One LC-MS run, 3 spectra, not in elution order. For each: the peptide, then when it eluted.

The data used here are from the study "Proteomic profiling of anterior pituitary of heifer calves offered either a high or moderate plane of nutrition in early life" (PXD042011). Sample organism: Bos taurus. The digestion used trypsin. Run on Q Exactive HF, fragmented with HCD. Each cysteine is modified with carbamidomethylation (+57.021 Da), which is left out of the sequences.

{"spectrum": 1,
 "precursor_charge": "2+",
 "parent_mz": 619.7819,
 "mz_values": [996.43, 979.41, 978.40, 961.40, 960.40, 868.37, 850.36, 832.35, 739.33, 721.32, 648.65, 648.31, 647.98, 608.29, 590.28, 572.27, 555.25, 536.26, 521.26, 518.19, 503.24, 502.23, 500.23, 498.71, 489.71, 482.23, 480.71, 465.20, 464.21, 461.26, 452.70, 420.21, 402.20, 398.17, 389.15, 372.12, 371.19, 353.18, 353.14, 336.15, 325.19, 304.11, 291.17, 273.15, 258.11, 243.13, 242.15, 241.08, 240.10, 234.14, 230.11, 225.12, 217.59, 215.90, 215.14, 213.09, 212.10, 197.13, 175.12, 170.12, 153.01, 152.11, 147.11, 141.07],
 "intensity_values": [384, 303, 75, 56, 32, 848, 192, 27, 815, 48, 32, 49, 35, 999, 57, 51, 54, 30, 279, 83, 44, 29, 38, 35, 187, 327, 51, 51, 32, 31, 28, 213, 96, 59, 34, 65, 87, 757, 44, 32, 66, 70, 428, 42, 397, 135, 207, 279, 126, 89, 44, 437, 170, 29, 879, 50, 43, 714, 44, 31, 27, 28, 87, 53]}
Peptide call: ELQEMSTEGSK
Posterior probability: 99%
What each peak is:
147.11,y1+
234.14,y2+
291.17,y3+
420.21,y4+
521.26,y5+
608.29,y6+
739.33,y7+
868.37,y8+
996.43,y9+
498.71,y9++
243.13,b2+
371.19,b3+
500.23,b4+
273.15,y3-H2O+
402.20,y4-H2O+
590.28,y6-H2O+
721.32,y7-H2O+
850.36,y8-H2O+
979.41,y9-NH3+
489.71,y9-H2O++
225.12,b2-H2O+
353.18,b3-H2O+
482.23,b4-H2O+
215.14,a2+
230.11,internal QE-CO
240.10,internal QE-H2O
242.15,internal LQ
258.11,internal QE
389.15,internal QEM
Retention time: 16.4 min

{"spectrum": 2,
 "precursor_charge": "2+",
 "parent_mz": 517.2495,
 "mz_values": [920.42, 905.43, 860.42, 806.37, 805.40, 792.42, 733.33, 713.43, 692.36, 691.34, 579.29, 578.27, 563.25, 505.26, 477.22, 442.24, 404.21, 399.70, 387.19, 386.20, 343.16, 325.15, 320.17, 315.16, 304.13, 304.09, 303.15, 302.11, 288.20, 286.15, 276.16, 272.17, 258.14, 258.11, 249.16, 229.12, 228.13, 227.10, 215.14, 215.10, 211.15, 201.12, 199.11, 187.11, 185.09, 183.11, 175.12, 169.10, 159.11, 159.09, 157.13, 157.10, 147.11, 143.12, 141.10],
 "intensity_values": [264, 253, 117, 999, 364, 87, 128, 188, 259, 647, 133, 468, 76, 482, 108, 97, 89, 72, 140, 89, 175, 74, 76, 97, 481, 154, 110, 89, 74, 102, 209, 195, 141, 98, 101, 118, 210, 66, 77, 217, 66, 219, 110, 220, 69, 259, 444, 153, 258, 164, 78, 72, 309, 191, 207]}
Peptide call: GAVDWTQEK
Posterior probability: 99%
What each peak is:
147.11,y1+
276.16,y2+
404.21,y3+
505.26,y4+
691.34,y5+
806.37,y6+
905.43,y7+
228.13,b3+
343.16,b4+
258.14,y2-H2O+
386.20,y3-H2O+
387.19,y3-NH3+
325.15,b4-H2O+
315.16,a4+
159.09,imm W
Retention time: 24.1 min

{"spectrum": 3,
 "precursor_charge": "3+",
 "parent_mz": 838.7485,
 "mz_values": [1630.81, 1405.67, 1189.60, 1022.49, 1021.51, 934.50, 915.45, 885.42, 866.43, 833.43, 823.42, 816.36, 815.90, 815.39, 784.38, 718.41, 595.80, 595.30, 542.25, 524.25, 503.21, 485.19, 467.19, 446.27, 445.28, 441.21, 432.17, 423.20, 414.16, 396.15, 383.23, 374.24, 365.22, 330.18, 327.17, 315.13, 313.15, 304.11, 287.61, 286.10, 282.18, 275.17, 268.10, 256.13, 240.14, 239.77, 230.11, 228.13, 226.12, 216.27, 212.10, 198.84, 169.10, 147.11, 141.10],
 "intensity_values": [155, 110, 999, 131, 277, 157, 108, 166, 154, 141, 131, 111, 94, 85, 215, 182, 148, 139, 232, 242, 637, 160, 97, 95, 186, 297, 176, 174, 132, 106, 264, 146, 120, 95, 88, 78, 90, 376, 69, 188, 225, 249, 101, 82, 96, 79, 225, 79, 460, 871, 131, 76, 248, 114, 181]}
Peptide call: DSTQAPAITPQSQPASTDSSVAVQK
Posterior probability: 99%
What each peak is:
147.11,y1+
275.17,y2+
374.24,y3+
445.28,y4+
718.41,y7+
833.43,y8+
934.50,y9+
1021.51,y10+
1189.60,y12+
595.30,y12++
815.39,y16++
304.11,b3+
432.17,b4+
503.21,b5+
784.38,b8+
885.42,b9+
286.10,b3-H2O+
414.16,b4-H2O+
485.19,b5-H2O+
1405.67,b14-NH3+
141.10,internal AP-CO
169.10,internal AP
212.10,internal TQ-H2O
226.12,internal PQ
228.13,internal VQ
230.11,internal TQ
256.13,internal PAS
282.18,internal PAI
313.15,internal PQS
383.23,internal PAIT
441.21,internal PQSQ
595.80,y12++ isotope
815.90,y16++ isotope
Retention time: 34.8 min